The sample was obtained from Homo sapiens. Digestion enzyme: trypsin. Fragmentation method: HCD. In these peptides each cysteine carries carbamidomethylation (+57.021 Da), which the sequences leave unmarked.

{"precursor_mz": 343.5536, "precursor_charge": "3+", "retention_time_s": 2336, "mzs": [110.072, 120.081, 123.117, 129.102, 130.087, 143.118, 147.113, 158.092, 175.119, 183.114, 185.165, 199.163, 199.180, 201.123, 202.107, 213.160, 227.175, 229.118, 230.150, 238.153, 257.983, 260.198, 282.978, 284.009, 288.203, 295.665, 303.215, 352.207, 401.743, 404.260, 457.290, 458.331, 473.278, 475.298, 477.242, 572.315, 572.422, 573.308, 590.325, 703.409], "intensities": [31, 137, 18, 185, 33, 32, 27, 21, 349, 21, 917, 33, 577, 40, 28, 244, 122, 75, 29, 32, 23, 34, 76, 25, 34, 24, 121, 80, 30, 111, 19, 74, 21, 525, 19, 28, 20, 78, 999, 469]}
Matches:
  LLVLDATKR [0.99]
Precursor error: -0.0 ppm | Cleavages seen: 7 of 8 | Precursor neutral mass: 1027.639 Da
Explained peaks: {"y1-NH3": 158.092, "y1": 175.119, "internal-LV-CO": 185.165, "a2": 199.180, "internal-LD-CO": 201.123, "internal-LV": 213.160, "b2": 227.175, "internal-LD": 229.118, "internal-TK": 230.150, "y4++": 238.153, "y5++": 295.665, "y2": 303.215, "y6++": 352.207, "y7++": 401.743, "y3": 404.260, "y4-H2O": 457.290, "y4": 475.298, "y5-H2O": 572.315, "y5": 590.325, "y6": 703.409}